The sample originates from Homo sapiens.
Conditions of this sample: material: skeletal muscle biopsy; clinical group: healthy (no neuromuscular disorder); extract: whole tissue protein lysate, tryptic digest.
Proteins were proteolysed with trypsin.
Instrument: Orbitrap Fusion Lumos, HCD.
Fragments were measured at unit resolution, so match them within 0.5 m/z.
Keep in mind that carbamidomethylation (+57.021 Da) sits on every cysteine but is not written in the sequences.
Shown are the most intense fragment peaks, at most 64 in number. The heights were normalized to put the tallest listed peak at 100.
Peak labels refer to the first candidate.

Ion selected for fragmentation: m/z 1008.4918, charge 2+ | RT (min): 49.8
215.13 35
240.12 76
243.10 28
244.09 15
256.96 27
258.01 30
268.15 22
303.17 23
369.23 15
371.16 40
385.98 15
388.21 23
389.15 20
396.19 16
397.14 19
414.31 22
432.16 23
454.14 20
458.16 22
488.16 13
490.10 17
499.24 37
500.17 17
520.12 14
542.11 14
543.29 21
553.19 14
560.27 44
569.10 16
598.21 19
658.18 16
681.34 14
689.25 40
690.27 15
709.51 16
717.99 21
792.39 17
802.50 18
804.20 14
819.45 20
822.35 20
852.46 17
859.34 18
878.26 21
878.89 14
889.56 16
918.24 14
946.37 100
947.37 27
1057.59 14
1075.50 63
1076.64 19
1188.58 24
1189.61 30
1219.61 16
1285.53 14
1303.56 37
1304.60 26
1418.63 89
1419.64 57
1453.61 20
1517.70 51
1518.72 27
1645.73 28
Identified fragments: 303.17 -> y2, 432.16 -> y3, 560.27 -> y4, 689.25 -> y5, 802.50 -> y6, 889.56 -> y7, 946.37 -> y8, 1075.50 -> y9, 1188.58 -> y10, 1303.56 -> y11, 1418.63 -> y12, 1517.70 -> y13, 1645.73 -> y14, 243.10 -> b2, 371.16 -> b3, 499.24 -> b4, 598.21 -> b5, 543.29 -> y4-17, 215.13 -> a2, 500.17 -> b4+i, 690.27 -> y5+i, 947.37 -> y8+i, 1076.64 -> y9+i, 1304.60 -> y11+i, 1419.64 -> y12+i, 1518.72 -> y13+i
Peptide matches: {"LEQQVDDLEGSLEQEK[Formyl]K": "fairly confident"}
Modifications: formylation on K16
Chemical formula: C84H138N22O35
Calculated mass: 2014.9695 Da
Mass error: -0.2 ppm
Share of listed intensity explained: 55%
Bond coverage: 14 of 16
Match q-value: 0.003
Order not fixed by the main ion series: L1-E2, K16-K17